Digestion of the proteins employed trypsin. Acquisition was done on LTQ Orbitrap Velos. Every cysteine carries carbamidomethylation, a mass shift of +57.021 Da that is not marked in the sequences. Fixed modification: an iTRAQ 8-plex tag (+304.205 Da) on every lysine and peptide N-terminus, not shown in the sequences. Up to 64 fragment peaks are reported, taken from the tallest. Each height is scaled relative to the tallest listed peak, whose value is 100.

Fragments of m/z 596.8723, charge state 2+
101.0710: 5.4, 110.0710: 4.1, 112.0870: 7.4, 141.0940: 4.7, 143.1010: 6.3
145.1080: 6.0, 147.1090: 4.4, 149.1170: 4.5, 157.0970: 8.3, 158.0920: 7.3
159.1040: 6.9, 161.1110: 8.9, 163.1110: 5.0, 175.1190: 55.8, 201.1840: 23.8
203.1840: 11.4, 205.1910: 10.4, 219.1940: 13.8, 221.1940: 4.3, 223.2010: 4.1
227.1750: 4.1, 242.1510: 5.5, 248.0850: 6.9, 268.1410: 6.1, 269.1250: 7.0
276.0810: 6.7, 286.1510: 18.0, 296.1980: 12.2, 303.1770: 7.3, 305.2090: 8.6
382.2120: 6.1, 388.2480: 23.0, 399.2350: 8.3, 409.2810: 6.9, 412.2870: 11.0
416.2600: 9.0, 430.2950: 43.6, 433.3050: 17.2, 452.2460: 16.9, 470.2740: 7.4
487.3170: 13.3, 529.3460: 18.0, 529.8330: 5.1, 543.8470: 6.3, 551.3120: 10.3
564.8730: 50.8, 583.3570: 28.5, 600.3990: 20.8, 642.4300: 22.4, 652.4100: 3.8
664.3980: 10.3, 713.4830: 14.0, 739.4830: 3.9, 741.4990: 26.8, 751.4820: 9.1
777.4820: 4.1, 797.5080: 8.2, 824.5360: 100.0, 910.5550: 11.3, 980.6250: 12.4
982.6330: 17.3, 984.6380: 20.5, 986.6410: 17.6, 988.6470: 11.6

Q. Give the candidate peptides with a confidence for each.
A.
1. M[Oxidation]VLLLQR | 0.99

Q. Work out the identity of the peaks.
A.
| m/z | ion |
|---|---|
| 175.1190 | y1 |
| 303.1770 | y2 |
| 416.2600 | y3 |
| 529.3460 | y4 |
| 642.4300 | y5 |
| 741.4990 | y6 |
| 452.2460 | b1 |
| 551.3120 | b2 |
| 664.3980 | b3 |
| 777.4820 | b4 |
| 158.0920 | y1-NH3 |
| 286.1510 | y2-NH3 |
| 399.2350 | y3-NH3 |
| 487.3170 | b2-CH4SO |
| 600.3990 | b3-CH4SO |
| 713.4830 | b4-CH4SO |
| 564.8730 | precursor-CH4SO^2 |
| 101.0710 | immonium Q |
| 112.0870 | immonium R-NH3 |